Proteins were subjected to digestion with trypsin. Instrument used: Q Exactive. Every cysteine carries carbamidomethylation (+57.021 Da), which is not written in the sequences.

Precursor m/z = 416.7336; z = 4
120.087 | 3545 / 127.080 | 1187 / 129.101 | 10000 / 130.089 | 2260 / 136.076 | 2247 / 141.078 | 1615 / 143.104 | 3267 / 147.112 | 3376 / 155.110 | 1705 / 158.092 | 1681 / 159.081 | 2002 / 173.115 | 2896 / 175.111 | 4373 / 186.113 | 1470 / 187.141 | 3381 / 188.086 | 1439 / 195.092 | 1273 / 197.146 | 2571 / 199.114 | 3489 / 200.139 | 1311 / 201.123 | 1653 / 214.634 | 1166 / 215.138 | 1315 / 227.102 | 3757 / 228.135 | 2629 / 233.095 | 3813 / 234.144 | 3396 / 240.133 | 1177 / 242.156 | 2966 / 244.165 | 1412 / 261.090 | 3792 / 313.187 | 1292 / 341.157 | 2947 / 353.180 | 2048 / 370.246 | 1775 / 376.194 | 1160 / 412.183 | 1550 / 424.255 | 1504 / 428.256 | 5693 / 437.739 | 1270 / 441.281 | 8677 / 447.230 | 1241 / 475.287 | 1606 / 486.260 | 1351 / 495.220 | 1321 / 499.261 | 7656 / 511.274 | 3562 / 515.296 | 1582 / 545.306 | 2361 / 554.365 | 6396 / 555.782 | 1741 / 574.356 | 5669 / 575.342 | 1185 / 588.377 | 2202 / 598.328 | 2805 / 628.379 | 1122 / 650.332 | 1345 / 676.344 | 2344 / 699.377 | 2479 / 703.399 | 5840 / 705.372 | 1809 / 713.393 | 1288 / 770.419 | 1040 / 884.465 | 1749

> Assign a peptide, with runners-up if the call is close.
KQLALPENATVAGHSK
Confidence in the match: 0.99
Other contenders: none close

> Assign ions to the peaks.
y1 (147.112), y2 (234.144), y5 (499.261), y6 (598.328), y7 (699.377), y8 (770.419), y9 (884.465), y11++ (555.782), b3 (370.246), b4 (441.281), b5 (554.365), y1-H2O (129.101), b2-NH3 (240.133), b4-NH3 (424.255), internal VAG (228.135), internal QLA (313.187), internal PENA (412.183)

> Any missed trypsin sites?
1, located after K1.

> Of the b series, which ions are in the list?
b3, b4 and b5.

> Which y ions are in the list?
y1, y2, y5, y6, y7, y8, y9 and y11.

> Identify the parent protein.
Acyl carrier protein (GSMUA_250110.1, A0A804KQU7, Musa acuminata), residues 73 to 88.